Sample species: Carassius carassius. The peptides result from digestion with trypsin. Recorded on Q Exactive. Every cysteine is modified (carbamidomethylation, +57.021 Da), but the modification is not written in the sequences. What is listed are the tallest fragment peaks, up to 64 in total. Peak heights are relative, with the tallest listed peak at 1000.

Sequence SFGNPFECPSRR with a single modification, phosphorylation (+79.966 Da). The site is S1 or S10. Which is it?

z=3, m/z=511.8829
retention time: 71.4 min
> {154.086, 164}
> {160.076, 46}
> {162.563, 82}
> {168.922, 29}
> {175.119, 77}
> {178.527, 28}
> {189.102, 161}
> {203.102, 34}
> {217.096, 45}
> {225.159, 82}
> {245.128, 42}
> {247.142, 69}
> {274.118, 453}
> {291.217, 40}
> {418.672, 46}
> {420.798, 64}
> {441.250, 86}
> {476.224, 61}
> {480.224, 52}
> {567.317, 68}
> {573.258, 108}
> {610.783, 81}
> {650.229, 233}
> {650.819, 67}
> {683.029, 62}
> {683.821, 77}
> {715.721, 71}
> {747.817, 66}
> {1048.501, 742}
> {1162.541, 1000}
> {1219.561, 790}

S(ph)FGNPFECPSRR, modified at S1. What is seen for y8 at 1048.501, y9 at 1162.541 and y10 at 1219.561 fits S1 and does not fit S10.

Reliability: very strong
Labelled peaks: y1 at 175.12; y7(2+) at 476.22; y8 at 1048.50; y9 at 1162.54; y10 at 1219.56; y11(2+) at 683.82; y9-NH3(2+) at 573.26; b2-H3PO4 at 217.10; b3-H3PO4 at 274.12; internal PF at 245.13